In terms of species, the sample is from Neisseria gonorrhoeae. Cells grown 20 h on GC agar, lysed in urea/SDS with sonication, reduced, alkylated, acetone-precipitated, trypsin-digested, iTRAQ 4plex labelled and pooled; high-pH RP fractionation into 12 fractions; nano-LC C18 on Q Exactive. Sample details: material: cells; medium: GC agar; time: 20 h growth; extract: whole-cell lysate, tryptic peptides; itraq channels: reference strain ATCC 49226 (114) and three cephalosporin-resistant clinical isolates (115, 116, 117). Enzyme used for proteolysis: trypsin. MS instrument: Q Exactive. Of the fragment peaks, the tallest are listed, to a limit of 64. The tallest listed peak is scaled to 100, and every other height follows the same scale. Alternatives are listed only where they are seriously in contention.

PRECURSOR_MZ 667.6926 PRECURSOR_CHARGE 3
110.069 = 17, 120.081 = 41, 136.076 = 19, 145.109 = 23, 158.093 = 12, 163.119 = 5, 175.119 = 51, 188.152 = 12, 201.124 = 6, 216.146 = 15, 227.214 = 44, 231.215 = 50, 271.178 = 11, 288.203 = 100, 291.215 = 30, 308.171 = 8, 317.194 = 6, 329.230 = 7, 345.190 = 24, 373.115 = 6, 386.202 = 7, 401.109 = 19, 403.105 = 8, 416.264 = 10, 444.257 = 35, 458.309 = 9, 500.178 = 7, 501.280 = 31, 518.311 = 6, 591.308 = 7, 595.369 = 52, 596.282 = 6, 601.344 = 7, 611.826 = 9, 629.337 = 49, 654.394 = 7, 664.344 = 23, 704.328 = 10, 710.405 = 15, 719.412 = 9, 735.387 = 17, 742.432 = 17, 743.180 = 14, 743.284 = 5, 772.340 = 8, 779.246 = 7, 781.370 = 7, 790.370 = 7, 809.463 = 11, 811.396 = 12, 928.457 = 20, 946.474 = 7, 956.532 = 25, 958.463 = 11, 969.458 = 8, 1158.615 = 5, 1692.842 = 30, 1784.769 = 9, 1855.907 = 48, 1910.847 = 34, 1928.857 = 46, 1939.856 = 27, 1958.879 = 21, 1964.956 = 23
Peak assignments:
- 175.119: y1
- 288.203: y2
- 458.309: y4
- 595.369: y5
- 809.463: y7
- 956.532: y8
- 1158.615: y10
- 216.146: b1
- 329.230: b2
- 501.280: b4
- 629.337: b5
- 946.474: b8
- 158.093: y1-NH3
- 271.178: y2-NH3
- 188.152: a1
- 601.344: a5
- 308.171: internal-HGL
- 120.081: imm. F
- 145.109: intact tag
Suggested sequence: [iTRAQ4plex]-AIGDQLTCVFVDHGLLR
Confidence in the match: very likely
PTMs: an iTRAQ 4-plex tag on the N-terminus
Molecular formula: C86[13C]3H145N24[15N]O25S
Monoisotopic mass: 2000.0635 Da
Protein match: GMP synthase [glutamine-hydrolyzing] (guaA, Q5F4X9)
Position in protein: 240-256
Organism: Neisseria gonorrhoeae
Residues whose order the peaks leave open: G3-D4, L6-T7, V11-D12, G14-L15